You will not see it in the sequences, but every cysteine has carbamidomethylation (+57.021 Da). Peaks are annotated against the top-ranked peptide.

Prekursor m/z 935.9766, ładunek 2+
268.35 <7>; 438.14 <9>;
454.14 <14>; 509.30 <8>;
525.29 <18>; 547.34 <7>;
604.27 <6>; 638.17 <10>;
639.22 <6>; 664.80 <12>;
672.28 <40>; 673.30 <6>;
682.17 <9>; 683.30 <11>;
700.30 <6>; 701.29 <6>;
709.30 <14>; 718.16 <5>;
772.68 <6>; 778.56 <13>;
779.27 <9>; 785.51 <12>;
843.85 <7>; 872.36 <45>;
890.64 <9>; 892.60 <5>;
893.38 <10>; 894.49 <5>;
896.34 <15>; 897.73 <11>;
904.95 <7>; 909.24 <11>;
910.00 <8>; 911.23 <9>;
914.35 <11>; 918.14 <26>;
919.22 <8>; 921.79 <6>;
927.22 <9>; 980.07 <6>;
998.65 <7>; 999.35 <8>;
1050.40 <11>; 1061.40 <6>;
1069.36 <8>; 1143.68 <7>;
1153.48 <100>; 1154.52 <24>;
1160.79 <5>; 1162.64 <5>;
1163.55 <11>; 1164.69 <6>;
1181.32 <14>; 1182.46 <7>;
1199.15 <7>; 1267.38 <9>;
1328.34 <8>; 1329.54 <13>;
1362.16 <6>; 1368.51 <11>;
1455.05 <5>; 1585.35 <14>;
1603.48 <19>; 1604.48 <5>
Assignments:
* 454.14 = y3+
* 525.29 = y4+
* 672.28 = y5+
* 785.51 = y6+
* 872.36 = y7+
* 1153.48 = y10+
* 1267.38 = y11+
* 1368.51 = y12+
* 779.27 = y14++
* 604.27 = b6+
* 718.16 = b7+
* 999.35 = b10+
* 1603.48 = b15+
* 700.30 = b7-H2O+
* 911.23 = b9-NH3+
* 1069.36 = b11-NH3+
* 1181.32 = b12-H2O+
* 1329.54 = b13-NH3+
* 927.22 = prec-H2O++
* 673.30 = y5+ 13C
* 1154.52 = y10+ 13C
* 1604.48 = b15+ 13C
Proposed peptides:
* GQETSTNPIASIFAWSR[Label:13C(6)] (prob. 99%)
PTMs: a heavy SILAC label on R17
Molecular formula: C76[13C]6H125N23O27
Precursor mass error: +3.7 ppm
Matched intensity: 51%
Protein: Isocitrate dehydrogenase [NADP] cytoplasmic (Idh1, O88844)
Residues: 322-338
Protein's organism: Mus musculus
Stretches of unproven order: G1-E3, T4-S5, P8-A10, S16-R17

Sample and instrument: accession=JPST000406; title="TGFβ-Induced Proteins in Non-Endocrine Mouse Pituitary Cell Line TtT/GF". The sample under study is from Mus musculus. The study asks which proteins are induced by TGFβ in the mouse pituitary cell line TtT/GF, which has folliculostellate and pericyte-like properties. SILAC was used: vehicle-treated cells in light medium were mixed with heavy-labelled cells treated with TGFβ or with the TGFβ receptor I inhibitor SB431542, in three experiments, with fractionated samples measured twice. Sample conditions: strain: TtT/GF; material: cultured cells; silac mix: vehicle (light) and SB431542 TGFβ receptor I inhibitor (heavy); fraction: fraction 14. The proteins had been digested by trypsin. MS instrument: LTQ Orbitrap. Fragment masses are of low resolution, good to about 0.5 m/z.